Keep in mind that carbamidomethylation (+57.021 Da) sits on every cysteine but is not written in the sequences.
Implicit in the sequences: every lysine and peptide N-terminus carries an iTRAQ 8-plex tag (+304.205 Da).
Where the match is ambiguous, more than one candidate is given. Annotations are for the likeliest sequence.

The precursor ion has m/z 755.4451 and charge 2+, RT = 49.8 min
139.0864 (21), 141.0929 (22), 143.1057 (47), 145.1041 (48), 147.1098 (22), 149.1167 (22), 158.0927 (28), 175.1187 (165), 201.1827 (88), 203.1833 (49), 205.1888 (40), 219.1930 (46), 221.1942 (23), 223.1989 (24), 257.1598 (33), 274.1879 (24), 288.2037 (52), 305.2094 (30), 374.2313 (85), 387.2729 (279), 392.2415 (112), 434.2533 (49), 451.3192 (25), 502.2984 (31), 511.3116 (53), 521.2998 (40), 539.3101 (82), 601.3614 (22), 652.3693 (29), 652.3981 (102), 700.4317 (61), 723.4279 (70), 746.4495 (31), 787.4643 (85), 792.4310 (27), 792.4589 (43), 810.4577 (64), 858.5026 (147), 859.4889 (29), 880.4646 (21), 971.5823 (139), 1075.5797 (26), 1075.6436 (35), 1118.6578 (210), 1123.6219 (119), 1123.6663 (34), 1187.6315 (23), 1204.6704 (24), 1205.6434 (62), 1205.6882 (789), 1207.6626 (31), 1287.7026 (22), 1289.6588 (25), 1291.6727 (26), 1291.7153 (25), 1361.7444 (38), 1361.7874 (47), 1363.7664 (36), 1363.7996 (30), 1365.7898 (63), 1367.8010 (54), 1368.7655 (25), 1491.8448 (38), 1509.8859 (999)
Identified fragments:
175.1187 y_1+ +R
274.1879 y_2+ +V
387.2729 y_3+ +I
502.2984 y_4+ +D
601.3614 y_5+ +V
700.4317 y_6+ +V
787.4643 y_7+ +S
858.5026 y_8+ +A
971.5823 y_9+ +L
1118.6578 y_10+ +F
392.2415 b_1+ +S
539.3101 b_2+ +F
652.3981 b_3+ +L
723.4279 b_4+ +A
810.4577 b_5+ +S
1123.6219 b_8+ +VVD
158.0927 y_1-NH3+
257.1598 y_2-NH3+
521.2998 b_2-H2O+
792.4589 b_5-H2O+
511.3116 a_2+
746.4495 parent-H2O++
1509.8859 parent+
305.2094 whole tag
Leading candidate: SFLASVVDIVR
Est. probability: 0.99
Molecular formula: C62[13C]7H116N17[15N]O19; Monoisotopic mass: 1508.8869 Da; Precursor mass error: -7.5 ppm; Intensity explained: 57%; Protein: Pyridoxal kinase (PDXK, A0ABI7XNQ4); Precursor neutral mass: 1508.876 Da; Residues the ladder does not order: none

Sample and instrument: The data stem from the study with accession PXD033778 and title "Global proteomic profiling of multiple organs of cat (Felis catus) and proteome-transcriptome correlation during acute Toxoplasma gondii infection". The origin of the sample is Felis catus. The sample: time: 7 days post-infection. Digestion of the proteins employed trypsin. For these measurements the instrument was TripleTOF 5600.